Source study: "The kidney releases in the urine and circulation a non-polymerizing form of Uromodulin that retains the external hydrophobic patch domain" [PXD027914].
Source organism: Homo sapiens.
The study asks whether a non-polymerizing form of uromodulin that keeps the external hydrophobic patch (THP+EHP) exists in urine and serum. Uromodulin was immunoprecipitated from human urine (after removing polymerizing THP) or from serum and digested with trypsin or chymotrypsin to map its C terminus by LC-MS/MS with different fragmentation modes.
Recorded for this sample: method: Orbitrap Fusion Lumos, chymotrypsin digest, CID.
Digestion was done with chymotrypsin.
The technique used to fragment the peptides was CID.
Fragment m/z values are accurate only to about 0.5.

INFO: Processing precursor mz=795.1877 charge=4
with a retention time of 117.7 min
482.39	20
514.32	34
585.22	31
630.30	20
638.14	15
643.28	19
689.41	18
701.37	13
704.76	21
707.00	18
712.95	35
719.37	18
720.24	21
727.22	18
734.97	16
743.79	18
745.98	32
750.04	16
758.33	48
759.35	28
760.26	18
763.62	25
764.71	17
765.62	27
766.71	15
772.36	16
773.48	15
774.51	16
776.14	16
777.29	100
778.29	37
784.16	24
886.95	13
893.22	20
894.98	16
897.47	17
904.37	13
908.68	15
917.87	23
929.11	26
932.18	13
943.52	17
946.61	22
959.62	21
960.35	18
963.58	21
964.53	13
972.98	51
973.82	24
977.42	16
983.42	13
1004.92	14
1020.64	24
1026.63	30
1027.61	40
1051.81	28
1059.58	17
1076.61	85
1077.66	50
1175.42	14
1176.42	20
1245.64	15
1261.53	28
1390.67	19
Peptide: TGSRSASNMAIVDVKMVSGFIPLKPTVKML
Confidence in the match: 90%
Theoretical neutral mass: 3176.7124 Da
Matched intensity: 23%
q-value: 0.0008
Protein match: Alpha-2-macroglobulin (A2M, P01023)
Residues: 1370-1399
Taxon: Homo sapiens
Measured neutral mass: 3176.722 Da
Ions assigned: 1076.61 is b21^2+ or b11, 1026.63 is y9, 1051.81 is y19^2+, 765.62 is y14^2+, 917.87 is b18^2+, 946.61 is b19^2+, 963.58 is b10, 482.39 is b10^2+, 630.30 is b7-NH3 or y17^3+, 1059.58 is b11-NH3, 894.98 is y16^2+, 1245.64 is b24^2+, 1175.42 is b12, 964.53 is b10 isotope